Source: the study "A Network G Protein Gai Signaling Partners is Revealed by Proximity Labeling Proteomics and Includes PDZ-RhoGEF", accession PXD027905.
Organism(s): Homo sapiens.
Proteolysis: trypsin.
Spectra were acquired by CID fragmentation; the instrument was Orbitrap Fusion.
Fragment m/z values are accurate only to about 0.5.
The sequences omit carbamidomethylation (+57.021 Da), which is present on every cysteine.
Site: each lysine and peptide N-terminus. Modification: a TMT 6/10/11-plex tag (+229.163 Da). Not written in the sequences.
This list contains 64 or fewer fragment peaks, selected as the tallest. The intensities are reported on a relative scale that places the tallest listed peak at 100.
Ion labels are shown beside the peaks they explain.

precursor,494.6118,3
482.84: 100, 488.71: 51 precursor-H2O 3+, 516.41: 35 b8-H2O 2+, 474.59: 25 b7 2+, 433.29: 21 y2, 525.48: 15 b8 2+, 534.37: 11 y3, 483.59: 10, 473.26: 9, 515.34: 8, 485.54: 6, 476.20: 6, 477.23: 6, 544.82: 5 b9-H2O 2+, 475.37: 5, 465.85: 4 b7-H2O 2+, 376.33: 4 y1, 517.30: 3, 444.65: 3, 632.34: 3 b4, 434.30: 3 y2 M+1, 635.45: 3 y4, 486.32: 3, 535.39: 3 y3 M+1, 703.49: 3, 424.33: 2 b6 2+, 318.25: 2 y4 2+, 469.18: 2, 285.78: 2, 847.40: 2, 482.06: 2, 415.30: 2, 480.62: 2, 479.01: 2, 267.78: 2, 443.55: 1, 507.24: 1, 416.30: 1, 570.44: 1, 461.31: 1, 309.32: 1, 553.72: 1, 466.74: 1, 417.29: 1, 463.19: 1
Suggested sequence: TTAESQTTGK - 0.99
Chemical formula: C56[13C]8H110N14[15N]2O23 | Calculated monoisotopic mass: 1480.8139 Da | Error: -0.2 ppm | Matched intensity: 50% | Bonds covered: 5 of 9 | Taxon: Homo sapiens | Precursor neutral mass: 1480.814 Da